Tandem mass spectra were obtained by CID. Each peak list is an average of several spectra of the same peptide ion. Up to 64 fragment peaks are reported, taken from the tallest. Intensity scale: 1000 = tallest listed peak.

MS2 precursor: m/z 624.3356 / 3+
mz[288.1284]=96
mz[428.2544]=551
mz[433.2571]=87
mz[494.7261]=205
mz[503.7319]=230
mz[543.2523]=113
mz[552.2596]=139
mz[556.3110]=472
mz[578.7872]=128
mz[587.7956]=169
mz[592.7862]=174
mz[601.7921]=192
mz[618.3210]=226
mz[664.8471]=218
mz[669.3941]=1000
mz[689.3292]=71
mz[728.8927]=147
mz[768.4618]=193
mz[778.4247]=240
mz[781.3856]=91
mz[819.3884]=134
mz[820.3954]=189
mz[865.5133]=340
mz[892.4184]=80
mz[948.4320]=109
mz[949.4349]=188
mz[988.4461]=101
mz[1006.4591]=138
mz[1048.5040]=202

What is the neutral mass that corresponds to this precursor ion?
Applying (m/z − 1.00728) × 3 yields 1869.985 Da.

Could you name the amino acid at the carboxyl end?
Arginine, symbol R.

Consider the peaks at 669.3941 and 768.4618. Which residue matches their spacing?
For a gap of 99.0677, the match is valine (V), with residue mass 99.0684.

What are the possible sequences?
EWVKPHDNPVIQPVGR (high, 99%)

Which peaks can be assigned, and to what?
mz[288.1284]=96 a2
mz[428.2544]=551 y4
mz[433.2571]=87 y8++
mz[494.7261]=205 b8-H2O++
mz[503.7319]=230 b8++
mz[543.2523]=113 b9-H2O++
mz[552.2596]=139 b9++
mz[556.3110]=472 y5
mz[578.7872]=128 ?
mz[587.7956]=169 ?
mz[592.7862]=174 b10-H2O++
mz[601.7921]=192 b10++
mz[618.3210]=226 precursor-H2O+++
mz[664.8471]=218 y12++
mz[669.3941]=1000 y6
mz[689.3292]=71 ?
mz[728.8927]=147 y13++
mz[768.4618]=193 y7
mz[778.4247]=240 y14++
mz[781.3856]=91 ?
mz[819.3884]=134 ?
mz[820.3954]=189 ?
mz[865.5133]=340 y8
mz[892.4184]=80 b7
mz[948.4320]=109 ?
mz[949.4349]=188 ?
mz[988.4461]=101 b8-H2O
mz[1006.4591]=138 b8
mz[1048.5040]=202 ?

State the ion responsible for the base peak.
Ion: y6. m/z: 669.3941. Corresponds to the last 6 residues (IQPVGR), charge 1+.